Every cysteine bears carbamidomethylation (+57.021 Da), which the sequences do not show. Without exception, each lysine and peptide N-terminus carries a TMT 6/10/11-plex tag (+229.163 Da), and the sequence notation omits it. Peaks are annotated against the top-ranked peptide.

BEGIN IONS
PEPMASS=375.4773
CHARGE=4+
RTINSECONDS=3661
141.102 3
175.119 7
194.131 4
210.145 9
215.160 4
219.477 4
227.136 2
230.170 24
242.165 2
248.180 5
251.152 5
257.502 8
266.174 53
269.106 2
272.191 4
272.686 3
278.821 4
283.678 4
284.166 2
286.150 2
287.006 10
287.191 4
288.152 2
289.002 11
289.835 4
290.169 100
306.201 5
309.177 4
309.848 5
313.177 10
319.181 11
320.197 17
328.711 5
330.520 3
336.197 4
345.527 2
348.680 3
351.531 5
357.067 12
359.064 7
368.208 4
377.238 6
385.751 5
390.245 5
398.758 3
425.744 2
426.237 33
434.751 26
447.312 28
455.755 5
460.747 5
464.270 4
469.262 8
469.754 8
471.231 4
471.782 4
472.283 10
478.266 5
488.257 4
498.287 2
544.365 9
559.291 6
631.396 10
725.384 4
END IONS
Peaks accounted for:
447.312 y2 +AK
544.365 y3 +P
272.686 y3^2+
631.396 y4 +S
328.711 b3^2+ +RRN
219.477 b3^3+
377.238 b4^2+ +P
434.751 b5^2+ +D
290.169 b5^3+
478.266 b6^2+ +S
319.181 b6^3+
351.531 b7^3+ +P
320.197 b3-17^2+
425.744 b5-18^2+
426.237 b5-17^2+
469.262 b6-18^2+
469.754 b6-17^2+
230.170 tag ion
Assignment: RRNPDSPAK
Probability correct: 0.85
Other candidates: other (confidence 0.15)
Mods: only the fixed ones | Formula: C58[13C]8H113N19[15N]2O18 | Mass error: +1.3 ppm | Intensity explained: 53% | Backbone bonds with an ion: 5 of 8 | From protein: Small ribosomal subunit protein uS15m (MRPS15, P82914) | Position in protein: 239-247 | Precursor neutral mass: 1497.880 Da | Residues the ladder does not order: R1-N3, A8-K9

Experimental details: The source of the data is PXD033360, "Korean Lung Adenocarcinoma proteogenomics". Origin (species): Homo sapiens. Recorded for this sample: material: lung tissue; clinical group: never-smoker lung adenocarcinoma without EGFR or ALK alteration; extract: tryptic peptides, high-pH reversed-phase fraction, global proteome; fraction: 15. Digestion protease: trypsin. Which instrument and fragmentation? Q Exactive and HCD.